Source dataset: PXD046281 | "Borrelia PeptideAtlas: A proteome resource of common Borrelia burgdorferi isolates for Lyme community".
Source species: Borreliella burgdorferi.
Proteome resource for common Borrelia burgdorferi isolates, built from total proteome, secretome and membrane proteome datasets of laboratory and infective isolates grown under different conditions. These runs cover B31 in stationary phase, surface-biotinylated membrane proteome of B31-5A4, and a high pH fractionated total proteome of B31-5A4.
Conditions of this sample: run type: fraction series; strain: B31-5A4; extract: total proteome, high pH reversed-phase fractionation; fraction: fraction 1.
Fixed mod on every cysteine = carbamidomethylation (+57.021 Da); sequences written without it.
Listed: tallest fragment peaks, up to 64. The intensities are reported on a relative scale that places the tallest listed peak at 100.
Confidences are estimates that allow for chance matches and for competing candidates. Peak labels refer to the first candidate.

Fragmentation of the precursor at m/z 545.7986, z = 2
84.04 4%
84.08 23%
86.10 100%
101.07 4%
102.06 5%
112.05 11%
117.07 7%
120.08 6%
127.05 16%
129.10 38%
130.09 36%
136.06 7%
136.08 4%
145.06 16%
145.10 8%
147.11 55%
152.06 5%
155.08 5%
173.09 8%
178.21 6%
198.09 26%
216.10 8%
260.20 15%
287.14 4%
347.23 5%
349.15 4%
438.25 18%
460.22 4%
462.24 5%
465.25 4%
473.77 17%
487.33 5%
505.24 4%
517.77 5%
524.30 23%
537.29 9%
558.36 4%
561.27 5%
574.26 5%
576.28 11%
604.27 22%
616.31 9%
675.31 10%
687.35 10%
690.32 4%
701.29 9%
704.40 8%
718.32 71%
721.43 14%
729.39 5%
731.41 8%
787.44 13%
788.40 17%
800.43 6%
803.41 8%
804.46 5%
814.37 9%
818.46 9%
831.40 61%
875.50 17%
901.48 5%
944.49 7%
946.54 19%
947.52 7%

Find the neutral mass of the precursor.
The m/z less the proton mass (1.00728), all multiplied by 2, is 1089.583 Da.

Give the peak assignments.
y_1 +K at 147.11, y_2 +L at 260.20, y_4 +NL at 487.33, b_5 at 604.27, b_6 +N at 718.32, b_7 +L at 831.40, b_8 +L at 944.49, y_1-H2O at 129.10, y_1-NH3 at 130.09, b_6-NH3 at 701.29, b_7-NH3 at 814.37, a_5 at 576.28, a_6 at 690.32, a_7 at 803.41, parent-NH3++ at 537.29, imm(K-NH3) at 84.08, imm(L/I) at 86.10

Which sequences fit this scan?
- [+42.0106]-AS[+79.9663]IIPNLLK [90%]

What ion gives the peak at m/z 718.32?
m/z 718.32 is assigned as b_6, that is, the first 6 residues (ASIIPN), charge 1+.

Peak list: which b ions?
b5, b6, b7 and b8.

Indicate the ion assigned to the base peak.
At m/z 86.10: imm(L/I), corresponding to the immonium ion of leucine or isoleucine.